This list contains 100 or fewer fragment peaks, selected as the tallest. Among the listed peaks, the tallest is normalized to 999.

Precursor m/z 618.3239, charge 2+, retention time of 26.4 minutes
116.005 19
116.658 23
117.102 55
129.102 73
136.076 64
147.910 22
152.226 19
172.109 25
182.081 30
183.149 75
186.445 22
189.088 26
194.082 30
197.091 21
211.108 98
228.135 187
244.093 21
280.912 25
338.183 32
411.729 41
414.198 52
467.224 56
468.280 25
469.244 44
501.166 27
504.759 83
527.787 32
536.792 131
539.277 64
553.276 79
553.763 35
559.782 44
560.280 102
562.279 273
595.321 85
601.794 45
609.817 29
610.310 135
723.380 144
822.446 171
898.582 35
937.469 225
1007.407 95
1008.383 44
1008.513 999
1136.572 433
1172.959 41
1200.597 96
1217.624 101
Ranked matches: {"VQADVQKERY": "confident, 99%"}
Chemical formula: C53H86N16O18
Intensity explained: 64%
Protein match: E3 ubiquitin-protein ligase RNF19A (RNF19A, Q9NV58)
Location: 564-573
Measured neutral mass: 1234.633 Da
Residues whose order the peaks leave open: none
Fragment matches: Y immonium at 136.076, y(1) at 182.081, b(2)-17 at 211.108, b(2) at 228.135, y(2) at 338.183, y(6)^2 at 411.729, b(4) at 414.198, y(3) at 467.224, y(7)^2 at 469.244, y(8)^2 at 504.759, b(9)^2 at 527.787, y(9)-18^2 at 559.782, y(9)-17^2 at 560.280, y(4) at 595.321, parent-17^2 at 609.817, y(5) at 723.380, y(6) at 822.446, y(7) at 937.469, y(8) at 1008.513, y(9) at 1136.572

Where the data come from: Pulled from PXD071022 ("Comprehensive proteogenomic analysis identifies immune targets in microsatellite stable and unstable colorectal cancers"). This one is from Homo sapiens. Experimental condition: material: primary tumor tissue (colon); clinical group: colorectal adenocarcinoma; extract: HLA class I peptides (W6/32 immunoprecipitation). Digestion enzyme: none used. The spectra were recorded on Orbitrap Ascend.